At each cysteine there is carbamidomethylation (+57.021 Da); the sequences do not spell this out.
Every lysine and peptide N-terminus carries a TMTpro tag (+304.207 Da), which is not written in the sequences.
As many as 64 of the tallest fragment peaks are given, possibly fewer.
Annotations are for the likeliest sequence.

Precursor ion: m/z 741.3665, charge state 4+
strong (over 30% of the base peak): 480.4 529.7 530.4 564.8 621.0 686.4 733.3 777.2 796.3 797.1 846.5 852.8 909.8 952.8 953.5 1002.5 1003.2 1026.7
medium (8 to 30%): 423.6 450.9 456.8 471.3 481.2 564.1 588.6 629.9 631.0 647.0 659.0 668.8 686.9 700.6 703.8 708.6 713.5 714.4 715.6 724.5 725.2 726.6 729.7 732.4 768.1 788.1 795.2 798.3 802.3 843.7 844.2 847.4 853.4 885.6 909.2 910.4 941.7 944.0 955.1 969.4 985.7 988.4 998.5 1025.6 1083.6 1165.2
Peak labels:
471.3 y4+
796.3 y14++
852.8 y15++ +L
909.8 y16++ +L
952.8 y17++ +S
1002.5 y18++ +V
668.8 y18+++
733.3 b4+
846.5 b5+ +I
969.4 b15++
1026.7 b17++ +GG
1083.6 b18++ +N
1165.2 b19++ +Y
847.4 b5+ M+1
Ranking:
1. EALDIIVSLLDEHGQGGNYYEDAH (99%)
Precursor error: +1.8 ppm; Explained intensity: 31%; From protein: Secernin-1 (Scrn1, Q9CZC8); Species: Mus musculus; Measured neutral mass: 2961.437 Da; Order taken from the database: E1-D4, D11-Q15, E21-H24

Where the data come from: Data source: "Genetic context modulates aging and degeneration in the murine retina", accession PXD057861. Biological source: Mus musculus. Conditions of this sample: material: retina; mixed conditions: nine mouse strains at 4, 12 and 18 months, both sexes, plus pooled carrier channel. The protease used was trypsin. Tandem mass spectra were obtained on Orbitrap Eclipse by means of CID fragmentation. Fragment tolerance: 0.5 m/z.